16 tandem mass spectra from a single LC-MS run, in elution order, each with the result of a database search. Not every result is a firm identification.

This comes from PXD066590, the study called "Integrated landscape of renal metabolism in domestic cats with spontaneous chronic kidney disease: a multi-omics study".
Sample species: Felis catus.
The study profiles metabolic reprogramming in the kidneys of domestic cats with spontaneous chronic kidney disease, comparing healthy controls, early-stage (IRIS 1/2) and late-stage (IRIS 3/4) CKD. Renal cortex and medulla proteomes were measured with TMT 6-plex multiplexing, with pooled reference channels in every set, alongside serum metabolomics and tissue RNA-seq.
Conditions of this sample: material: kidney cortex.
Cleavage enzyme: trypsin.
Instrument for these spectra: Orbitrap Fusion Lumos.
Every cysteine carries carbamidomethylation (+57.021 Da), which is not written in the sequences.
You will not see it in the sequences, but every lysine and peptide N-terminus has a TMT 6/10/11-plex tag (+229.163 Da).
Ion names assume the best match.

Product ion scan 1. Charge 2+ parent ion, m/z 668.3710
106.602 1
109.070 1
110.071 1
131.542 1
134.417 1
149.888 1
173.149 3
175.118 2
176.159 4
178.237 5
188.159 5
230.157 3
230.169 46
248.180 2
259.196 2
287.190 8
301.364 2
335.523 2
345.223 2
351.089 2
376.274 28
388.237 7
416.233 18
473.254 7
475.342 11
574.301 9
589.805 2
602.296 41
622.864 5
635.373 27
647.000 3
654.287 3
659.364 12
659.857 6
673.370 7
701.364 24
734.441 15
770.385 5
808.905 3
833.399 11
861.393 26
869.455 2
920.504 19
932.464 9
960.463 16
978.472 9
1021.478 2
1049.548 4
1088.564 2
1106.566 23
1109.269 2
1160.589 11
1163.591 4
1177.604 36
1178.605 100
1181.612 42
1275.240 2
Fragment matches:
y1 +K: 376.274
y2 +V: 475.342
y3 +C: 635.373
y4 +V: 734.441
y6 +GE: 920.504
y7 +E: 1049.548
b1 +G: 287.190
b2 +E: 416.233
b3 +G: 473.254
b4 +E: 602.296
b5 +V: 701.364
b6 +C: 861.393
b7 +V: 960.463
a1: 259.196
a2: 388.237
a4: 574.301
a5: 673.370
a6: 833.399
a7: 932.464
parent-H2O²⁺: 659.364
parent-NH3²⁺: 659.857
tag ion: 230.169
Proposed peptide: GEGEVCVK, 0.99
Error: +0.3 ppm
Protein: Long-chain-fatty-acid--CoA ligase (ACSL1, A0ABI7X0R7)
Location: 530-537
Order not shown by the fragments: none

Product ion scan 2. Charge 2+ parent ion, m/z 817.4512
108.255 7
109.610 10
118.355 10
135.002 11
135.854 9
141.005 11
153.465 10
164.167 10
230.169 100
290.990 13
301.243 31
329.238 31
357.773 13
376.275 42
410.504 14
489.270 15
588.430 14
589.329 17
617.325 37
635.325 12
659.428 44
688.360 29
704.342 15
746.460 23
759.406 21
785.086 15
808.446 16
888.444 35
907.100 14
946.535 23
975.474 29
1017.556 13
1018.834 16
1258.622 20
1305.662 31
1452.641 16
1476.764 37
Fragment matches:
y1 +K: 376.275
y4 +PSV: 659.428
y5 +S: 746.460
y7 +AE: 946.535
y11: 1305.662
b1 +V: 329.238
b2 +C: 489.270
b4 +GA: 617.325
b5 +A: 688.360
b6 +A: 759.406
b7 +E: 888.444
b8 +S: 975.474
b11 +PSV: 1258.622
a1: 301.243
a4: 589.329
parent-H2O²⁺: 808.446
tag ion: 230.169
Proposed peptide: VCGAAAESPSVK, 0.99
Error: -2.0 ppm
Protein: Oxidoreductase NAD-binding domain-containing protein 1 (OXNAD1, A0ABI8A210)
Location: 102-113
Order not shown by the fragments: G3-A4, P9-V11

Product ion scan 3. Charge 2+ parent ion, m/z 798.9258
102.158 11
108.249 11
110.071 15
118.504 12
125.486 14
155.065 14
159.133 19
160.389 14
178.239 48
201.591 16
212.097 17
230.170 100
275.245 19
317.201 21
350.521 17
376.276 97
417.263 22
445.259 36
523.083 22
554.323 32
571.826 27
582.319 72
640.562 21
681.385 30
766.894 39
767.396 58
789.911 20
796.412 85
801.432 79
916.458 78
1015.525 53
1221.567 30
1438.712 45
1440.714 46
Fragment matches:
y1 +K: 376.276
y4 +FYD: 801.432
y5 +D: 916.458
y6 +V: 1015.525
b1 +S: 317.201
b3 +GA: 445.259
b4 +H: 582.319
b5 +V: 681.385
b6 +D: 796.412
b9 +FYD: 1221.567
a3: 417.263
a4: 554.323
parent-H2O²⁺: 789.911
imm. H: 110.071
tag ion: 230.170
Proposed peptide: SGAHVDFYDK, 0.99
Error: +1.3 ppm
Protein: Sepiapterin reductase (SPR, A0ABI7XKL8)
Location: 258-267
Order not shown by the fragments: G2-A3, F7-D9

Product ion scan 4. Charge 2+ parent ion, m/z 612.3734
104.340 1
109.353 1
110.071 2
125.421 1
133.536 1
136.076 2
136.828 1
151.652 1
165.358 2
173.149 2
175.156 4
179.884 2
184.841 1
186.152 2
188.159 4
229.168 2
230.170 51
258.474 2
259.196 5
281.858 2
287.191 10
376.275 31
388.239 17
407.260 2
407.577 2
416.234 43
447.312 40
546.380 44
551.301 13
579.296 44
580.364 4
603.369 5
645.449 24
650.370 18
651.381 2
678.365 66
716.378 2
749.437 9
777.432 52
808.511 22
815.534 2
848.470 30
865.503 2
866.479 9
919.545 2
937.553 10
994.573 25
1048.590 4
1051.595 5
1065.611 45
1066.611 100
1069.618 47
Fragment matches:
y1 +K: 376.275
y2 +A: 447.312
y3 +V: 546.380
y4 +V: 645.449
y5 +Y: 808.511
y6 +E: 937.553
b1 +G: 287.191
b2 +E: 416.234
b3 +Y: 579.296
b4 +V: 678.365
b5 +V: 777.432
b6 +A: 848.470
y6-H2O: 919.545
a1: 259.196
a2: 388.239
a3: 551.301
a4: 650.370
a5: 749.437
parent-H2O²⁺: 603.369
imm. Y: 136.076
tag ion: 230.170
Proposed peptide: GEYVVAK, 0.99
Error: -0.4 ppm
Protein: NADH dehydrogenase [ubiquinone] iron-sulfur protein 7, mitochondrial (NDUFS7, A0ABI8A0B3)
Location: 63-69
Order not shown by the fragments: none

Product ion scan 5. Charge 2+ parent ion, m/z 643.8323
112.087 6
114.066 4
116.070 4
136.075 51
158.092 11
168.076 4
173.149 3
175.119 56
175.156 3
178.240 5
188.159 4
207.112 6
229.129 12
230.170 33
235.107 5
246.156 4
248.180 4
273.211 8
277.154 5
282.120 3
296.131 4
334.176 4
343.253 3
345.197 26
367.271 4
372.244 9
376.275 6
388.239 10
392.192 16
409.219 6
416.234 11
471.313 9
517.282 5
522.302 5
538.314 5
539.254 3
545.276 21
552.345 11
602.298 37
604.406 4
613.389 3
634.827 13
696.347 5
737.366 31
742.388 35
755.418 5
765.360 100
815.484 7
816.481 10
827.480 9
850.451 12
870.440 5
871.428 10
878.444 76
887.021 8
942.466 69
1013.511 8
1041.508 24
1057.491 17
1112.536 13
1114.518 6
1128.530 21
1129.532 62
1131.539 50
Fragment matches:
y1 +R: 175.119
y2 +A: 246.156
y3 +Y: 409.219
y4 +I: 522.302
y6 +GY: 742.388
y7 +E: 871.428
y8 +A: 942.466
b1 +D: 345.197
b2 +A: 416.234
b3 +E: 545.276
b4 +G: 602.298
b5 +Y: 765.360
b6 +I: 878.444
b7 +Y: 1041.508
b8 +A: 1112.536
y1-NH3: 158.092
y2-NH3: 229.129
y3-NH3: 392.192
a2: 388.239
a3: 517.282
a5: 737.366
a6: 850.451
a7: 1013.511
parent-H2O²⁺: 634.827
internal-YA-CO: 207.112
internal-YA: 235.107
internal-YI: 277.154
internal-GYI: 334.176
imm. R-NH3: 112.087
imm. Y: 136.075
tag ion: 230.170
Proposed peptide: DAEGYIYAR, 0.99
Error: -0.4 ppm
Protein: N-acyl-aliphatic-L-amino acid amidohydrolase (GFUS, A0ABI8A0W7)
Location: 151-159
Order not shown by the fragments: none

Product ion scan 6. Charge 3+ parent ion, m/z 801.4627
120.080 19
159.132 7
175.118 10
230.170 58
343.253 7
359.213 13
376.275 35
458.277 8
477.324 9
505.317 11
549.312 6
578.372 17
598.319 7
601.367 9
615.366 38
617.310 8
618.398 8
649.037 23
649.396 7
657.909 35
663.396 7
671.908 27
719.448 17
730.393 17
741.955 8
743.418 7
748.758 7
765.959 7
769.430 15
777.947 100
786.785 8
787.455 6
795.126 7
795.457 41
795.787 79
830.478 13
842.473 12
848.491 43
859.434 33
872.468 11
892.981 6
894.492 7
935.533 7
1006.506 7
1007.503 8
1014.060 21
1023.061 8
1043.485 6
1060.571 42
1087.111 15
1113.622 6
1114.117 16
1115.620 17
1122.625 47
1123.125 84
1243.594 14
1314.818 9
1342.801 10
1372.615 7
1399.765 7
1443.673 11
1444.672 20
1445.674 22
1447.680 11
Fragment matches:
y1 +K: 376.275
y2 +E: 505.317
y3 +L: 618.398
y4 +T: 719.448
y5 +E: 848.491
y7 +PD: 1060.571
y9²⁺ +KI: 765.959
y10²⁺ +E: 830.478
y12³⁺ +RE: 649.037
b1 +I: 343.253
b2 +D: 458.277
b4 +RE: 743.418
b5 +E: 872.468
b6²⁺ +K: 615.366
b7 +I: 1342.801
b7²⁺: 671.908
b9²⁺ +PD: 777.947
b10²⁺ +E: 842.473
b11²⁺ +T: 892.981
b13²⁺ +LE: 1014.060
b7-NH3²⁺: 663.396
b9-NH3²⁺: 769.430
a7: 1314.818
parent-H2O³⁺: 795.457
parent-NH3³⁺: 795.787
tag ion: 230.170
Proposed peptide: IDREEKIPDETLEK, 0.99
Error: -0.4 ppm
Protein: Acyl-CoA dehydrogenase family member 9 (ACAD9, A0ABI7WV24)
Location: 87-100
Order not shown by the fragments: R3-E4, P8-D9

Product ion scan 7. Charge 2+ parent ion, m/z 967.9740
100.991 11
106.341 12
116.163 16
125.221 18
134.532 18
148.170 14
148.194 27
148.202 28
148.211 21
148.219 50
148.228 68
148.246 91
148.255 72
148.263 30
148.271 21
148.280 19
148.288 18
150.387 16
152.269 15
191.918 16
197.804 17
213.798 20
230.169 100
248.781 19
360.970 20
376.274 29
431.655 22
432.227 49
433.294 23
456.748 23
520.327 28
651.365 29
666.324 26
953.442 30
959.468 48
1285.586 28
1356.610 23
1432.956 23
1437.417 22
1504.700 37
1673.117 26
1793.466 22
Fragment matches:
y1 +K: 376.274
y2 +G: 433.294
y3 +S: 520.327
y4 +M: 651.365
b2 +SD: 432.227
b4 +FS: 666.324
b7 +SAE: 953.442
parent-NH3²⁺: 959.468
tag ion: 230.169
Proposed peptide: SDFSSAETTEMSGK, 0.99
Error: -0.5 ppm
Protein: Dehydrogenase/reductase 1 (DHRS1, A0ABI8A5J3)
Location: 221-234
Order not shown by the fragments: S1-D2, F3-S4, S5-E7, T8-E10

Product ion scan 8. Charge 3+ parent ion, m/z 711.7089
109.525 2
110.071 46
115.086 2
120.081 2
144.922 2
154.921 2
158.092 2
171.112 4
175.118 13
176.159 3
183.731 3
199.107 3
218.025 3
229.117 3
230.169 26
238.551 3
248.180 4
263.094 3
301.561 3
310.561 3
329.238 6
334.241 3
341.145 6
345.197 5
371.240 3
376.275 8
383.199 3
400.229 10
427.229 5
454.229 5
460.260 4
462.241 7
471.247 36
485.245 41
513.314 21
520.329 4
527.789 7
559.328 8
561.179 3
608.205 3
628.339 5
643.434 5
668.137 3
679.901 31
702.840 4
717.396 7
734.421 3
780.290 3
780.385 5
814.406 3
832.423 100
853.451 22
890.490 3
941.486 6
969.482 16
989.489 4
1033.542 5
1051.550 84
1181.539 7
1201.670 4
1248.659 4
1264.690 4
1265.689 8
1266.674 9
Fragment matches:
y1 +R: 175.118
y3 +PQ: 400.229
y4 +L: 513.314
y5 +D: 628.339
y7 +PQ: 853.451
y7²⁺: 427.229
y9 +PT: 1051.550
b2 +TE: 460.260
b3 +V: 559.328
b5 +TG: 717.396
b6 +D: 832.423
b7 +H: 969.482
b7²⁺: 485.245
y1-NH3: 158.092
y3-NH3: 383.199
y9-H2O: 1033.542
b6-H2O: 814.406
a7: 941.486
internal-PT-CO: 171.112
internal-PT: 199.107
internal-EV: 229.117
internal-PQD: 341.145
internal-PQDL: 454.229
imm. H: 110.071
tag ion: 230.169
Proposed peptide: TEVTGDHIPTPQDLPQR, 0.99
Error: -0.8 ppm
Protein: cAMP-regulated phosphoprotein 19 (ARPP19, A0ABI7XAH6)
Location: 44-60
Order not shown by the fragments: T1-E2, T4-G5, P9-T10, P11-Q12, P15-Q16

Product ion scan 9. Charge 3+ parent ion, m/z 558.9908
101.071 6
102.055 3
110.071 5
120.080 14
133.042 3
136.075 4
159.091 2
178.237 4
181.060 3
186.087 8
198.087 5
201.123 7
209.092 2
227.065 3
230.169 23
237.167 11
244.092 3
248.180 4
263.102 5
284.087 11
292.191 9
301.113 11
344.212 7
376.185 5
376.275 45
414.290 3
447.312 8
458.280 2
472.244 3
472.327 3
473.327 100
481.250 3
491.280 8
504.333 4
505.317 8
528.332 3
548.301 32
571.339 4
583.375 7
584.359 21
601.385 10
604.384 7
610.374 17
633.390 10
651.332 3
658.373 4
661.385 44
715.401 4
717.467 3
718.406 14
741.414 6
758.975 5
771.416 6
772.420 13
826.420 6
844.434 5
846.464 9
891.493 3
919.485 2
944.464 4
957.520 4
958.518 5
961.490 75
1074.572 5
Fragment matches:
y1 +K: 376.275
y2 +P: 473.327
y2²⁺: 237.167
y3 +Q: 601.385
b1 +N: 344.212
b2 +F: 491.280
b3 +G: 548.301
b4 +I: 661.385
b5 +G: 718.406
b6 +Q: 846.464
b7 +D: 961.490
b8 +I: 1074.572
y3-H2O: 583.375
y3-NH3: 584.359
b7-NH3: 944.464
a4: 633.390
internal-GQ: 186.087
internal-QD: 244.092
internal-GQD: 301.113
imm. Q: 101.071
imm. F: 120.080
tag ion: 230.169
Proposed peptide: NFGIGQDIQPK, 0.99
Error: -0.0 ppm
Protein: 60S ribosomal protein L7a (RPL7A, A0ABI7VU21)
Location: 60-70
Order not shown by the fragments: none

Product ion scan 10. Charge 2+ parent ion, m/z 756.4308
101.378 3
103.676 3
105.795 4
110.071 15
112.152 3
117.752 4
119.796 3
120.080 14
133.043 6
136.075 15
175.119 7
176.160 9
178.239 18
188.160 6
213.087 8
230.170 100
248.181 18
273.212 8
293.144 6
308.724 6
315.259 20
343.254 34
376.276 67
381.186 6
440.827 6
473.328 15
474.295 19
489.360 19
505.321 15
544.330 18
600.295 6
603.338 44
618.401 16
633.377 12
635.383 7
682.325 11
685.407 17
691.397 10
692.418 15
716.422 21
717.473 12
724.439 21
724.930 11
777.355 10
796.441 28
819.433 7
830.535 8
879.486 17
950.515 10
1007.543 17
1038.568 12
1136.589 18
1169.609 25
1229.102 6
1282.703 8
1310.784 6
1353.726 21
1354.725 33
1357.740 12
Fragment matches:
y1 +K: 376.276
y2 +E: 505.321
y3 +Q: 633.377
y4 +Y: 796.441
y6 +EI: 1038.568
y7 +M: 1169.609
b1 +L: 343.254
b2 +M: 474.295
b3 +E: 603.338
b4 +I: 716.422
b5 +Y: 879.486
b6 +Q: 1007.543
b7 +E: 1136.589
a1: 315.259
imm. Y: 136.075
tag ion: 230.170
Proposed peptide: LMEIYQEK, 0.99
Error: -0.0 ppm
Protein: TOG domain-containing protein (GCN1, A0ABI7ZU50)
Location: 1245-1252
Order not shown by the fragments: none

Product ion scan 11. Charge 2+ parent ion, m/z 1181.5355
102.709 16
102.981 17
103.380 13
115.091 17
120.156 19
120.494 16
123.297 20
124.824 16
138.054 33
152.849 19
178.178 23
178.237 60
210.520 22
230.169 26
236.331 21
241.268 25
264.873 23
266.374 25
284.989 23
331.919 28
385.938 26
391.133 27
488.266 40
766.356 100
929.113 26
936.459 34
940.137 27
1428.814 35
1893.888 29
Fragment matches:
b3 +NGS: 488.266
b5 +YD: 766.356
b7 +IG: 936.459
tag ion: 230.169
Proposed peptide: NGSYDIGMACGVESMSLADR, 0.60; none of these, 0.40

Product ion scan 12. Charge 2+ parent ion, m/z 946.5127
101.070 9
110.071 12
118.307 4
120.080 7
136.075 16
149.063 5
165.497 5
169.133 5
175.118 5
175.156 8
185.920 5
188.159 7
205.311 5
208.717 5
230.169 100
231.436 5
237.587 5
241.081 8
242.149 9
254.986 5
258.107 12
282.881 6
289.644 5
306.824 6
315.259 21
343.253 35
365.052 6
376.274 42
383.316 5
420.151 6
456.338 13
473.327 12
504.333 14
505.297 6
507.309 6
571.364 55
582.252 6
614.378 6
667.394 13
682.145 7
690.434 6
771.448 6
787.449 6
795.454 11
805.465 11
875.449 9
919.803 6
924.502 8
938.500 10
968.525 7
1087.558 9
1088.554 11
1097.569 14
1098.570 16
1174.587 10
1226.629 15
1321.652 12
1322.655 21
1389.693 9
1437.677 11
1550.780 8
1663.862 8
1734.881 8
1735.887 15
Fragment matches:
y1 +K: 376.274
y2 +Q: 504.333
y3 +Y: 667.394
y4 +Q: 795.454
y5 +E: 924.502
y6 +Y: 1087.558
y7 +S: 1174.587
y8 +F: 1321.652
b1 +L: 343.253
b2 +L: 456.338
b3 +D: 571.364
b5 +FS: 805.465
b6 +Y: 968.525
b7 +E: 1097.569
b5-H2O: 787.449
a1: 315.259
internal-EQ: 258.107
imm. Q: 101.070
imm. F: 120.080
imm. Y: 136.075
tag ion: 230.169
y6+i: 1088.554
b7+i: 1098.570
Proposed peptide: LLDFSYEQYQK, 0.99
Error: -1.3 ppm
Protein: Nicalin (NCLN, A0ABI8ARF0)
Location: 89-99
Order not shown by the fragments: none

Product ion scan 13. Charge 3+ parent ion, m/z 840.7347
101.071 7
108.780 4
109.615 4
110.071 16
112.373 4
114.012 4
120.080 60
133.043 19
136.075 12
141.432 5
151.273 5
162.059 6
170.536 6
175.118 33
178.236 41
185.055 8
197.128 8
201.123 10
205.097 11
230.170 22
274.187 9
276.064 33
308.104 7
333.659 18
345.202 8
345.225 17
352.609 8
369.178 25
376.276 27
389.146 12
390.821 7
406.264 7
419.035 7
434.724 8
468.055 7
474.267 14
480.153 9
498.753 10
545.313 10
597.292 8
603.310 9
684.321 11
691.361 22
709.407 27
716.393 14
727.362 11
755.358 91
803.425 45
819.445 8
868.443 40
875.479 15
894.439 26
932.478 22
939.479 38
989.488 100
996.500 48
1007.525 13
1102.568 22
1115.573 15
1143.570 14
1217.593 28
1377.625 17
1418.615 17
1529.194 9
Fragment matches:
y1 +R: 175.118
y2 +V: 274.187
y3 +A: 345.225
y4 +E: 474.267
y5 +E: 603.310
y6 +L: 716.393
y7 +S: 803.425
y9 +GE: 989.488
y10 +I: 1102.568
y11 +D: 1217.593
y12 +C: 1377.625
b3 +GM(ox)Y: 597.292
b4 +S: 684.321
b5 +A: 755.358
b6 +L: 868.443
b7 +A: 939.479
b8 +G: 996.500
b9 +F: 1143.570
b11 +CD: 1418.615
b5-CH4SO: 691.361
b7-CH4SO: 875.479
a5: 727.362
a9: 1115.573
internal-SL: 201.123
internal-GF: 205.097
internal-CD: 276.064
internal-FC: 308.104
internal-CDI: 389.146
internal-GFCD: 480.153
imm. F: 120.080
imm. C(cam): 133.043
imm. Y: 136.075
tag ion: 230.170
Proposed peptide: GM(ox)YSALAGFCDIGESLEEAVR, 0.99
Error: -2.1 ppm
Protein: NAD(+) diphosphatase (NUDT13, A0ABI7ZQ66)
Location: 223-243
Order not shown by the fragments: G1-Y3, G13-E14

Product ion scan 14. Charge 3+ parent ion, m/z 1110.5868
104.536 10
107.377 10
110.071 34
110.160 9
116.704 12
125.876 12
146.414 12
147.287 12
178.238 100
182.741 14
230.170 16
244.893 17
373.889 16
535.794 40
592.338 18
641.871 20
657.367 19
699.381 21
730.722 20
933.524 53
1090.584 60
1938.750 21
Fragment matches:
y9: 1090.584
b4: 657.367
b6 +YL: 933.524
b7²⁺ +H: 535.794
b8²⁺ +I: 592.338
b9²⁺ +V: 641.871
b10²⁺ +D: 699.381
imm. H: 110.071
tag ion: 230.170
Proposed peptide: LAQDYLHIVDSLELPTSDPQYLTELAR, 0.90
Error: -0.2 ppm
Protein: Large ribosomal subunit protein uL4m (MRPL4, A0ABI7Z8E4)
Location: 188-214
Order not shown by the fragments: L1-D4, Y5-L6, S11-D18, P19-R27

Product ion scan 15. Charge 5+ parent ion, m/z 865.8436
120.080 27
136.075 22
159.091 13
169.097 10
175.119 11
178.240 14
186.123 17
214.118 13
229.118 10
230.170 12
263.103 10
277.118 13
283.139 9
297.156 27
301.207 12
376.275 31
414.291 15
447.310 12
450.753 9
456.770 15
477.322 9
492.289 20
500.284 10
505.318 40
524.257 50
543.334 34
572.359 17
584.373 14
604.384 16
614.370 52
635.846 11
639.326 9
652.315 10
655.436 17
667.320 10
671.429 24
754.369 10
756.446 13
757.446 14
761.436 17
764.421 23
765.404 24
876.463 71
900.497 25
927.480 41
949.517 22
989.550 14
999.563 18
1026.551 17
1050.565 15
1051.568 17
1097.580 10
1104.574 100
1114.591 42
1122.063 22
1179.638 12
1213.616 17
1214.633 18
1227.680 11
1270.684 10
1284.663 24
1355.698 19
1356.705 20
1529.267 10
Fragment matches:
y1 +R: 175.119
y4 +PHD: 524.257
y5 +Q: 652.315
y6 +L: 765.404
y8 +AL: 949.517
y9 +T: 1050.565
y11 +AY: 1284.663
y12 +A: 1355.698
b1 +A: 301.207
b2 +L: 414.291
b3 +E: 543.334
b4 +A: 614.370
b5 +F: 761.436
b6 +D: 876.463
b7 +L: 989.550
b8 +D: 1104.574
internal-PA: 169.097
internal-VN-CO: 186.123
internal-VN: 214.118
internal-DL: 229.118
internal-FD: 263.103
internal-PAN: 283.139
internal-PAQ: 297.156
internal-PAQWGV: 639.326
imm. F: 120.080
imm. Y: 136.075
imm. W: 159.091
tag ion: 230.170
y9+i: 1051.568
y12+i: 1356.705
Proposed peptide: ALEAFDLDPAQWGVNVQPYSGSPANLAAYTALLQPHDR, 0.90
Error: +1.4 ppm
Protein: Serine hydroxymethyltransferase (SHMT2, A0ABI7YGU1)
Location: 451-488
Order not shown by the fragments: P9-L26, A28-Y29, A31-L32, P35-D37

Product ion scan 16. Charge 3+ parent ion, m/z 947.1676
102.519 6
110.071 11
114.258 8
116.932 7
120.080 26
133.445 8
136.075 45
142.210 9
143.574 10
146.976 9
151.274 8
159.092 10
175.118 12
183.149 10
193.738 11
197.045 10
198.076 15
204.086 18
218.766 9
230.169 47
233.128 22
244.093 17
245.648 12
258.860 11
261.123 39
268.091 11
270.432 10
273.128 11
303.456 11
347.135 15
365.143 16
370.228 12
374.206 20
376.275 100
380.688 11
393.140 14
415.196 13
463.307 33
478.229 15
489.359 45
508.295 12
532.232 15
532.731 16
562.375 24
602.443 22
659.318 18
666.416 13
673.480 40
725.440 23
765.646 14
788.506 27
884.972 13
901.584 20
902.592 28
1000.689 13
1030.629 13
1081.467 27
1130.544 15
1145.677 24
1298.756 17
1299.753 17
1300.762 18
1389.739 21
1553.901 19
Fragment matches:
y1 +K: 376.275
y2 +S: 463.307
y3 +V: 562.375
y4 +Y: 725.440
y9: 1298.756
b4: 659.318
b8: 1081.467
internal-IPY: 374.206
imm. F: 120.080
imm. Y: 136.075
tag ion: 230.169
y9+i: 1299.753
y9+2i: 1300.762
Proposed peptide: QEGDTSSM(ox)IFSIPYIISYVSK, 0.90
Error: +1.5 ppm
Protein: Oxaloacetate tautomerase FAHD1, mitochondrial (FAHD1, A0ABI7WB50)
Location: 155-175
Order not shown by the fragments: Q1-D4, T5-M8, I9-I12, P13-S17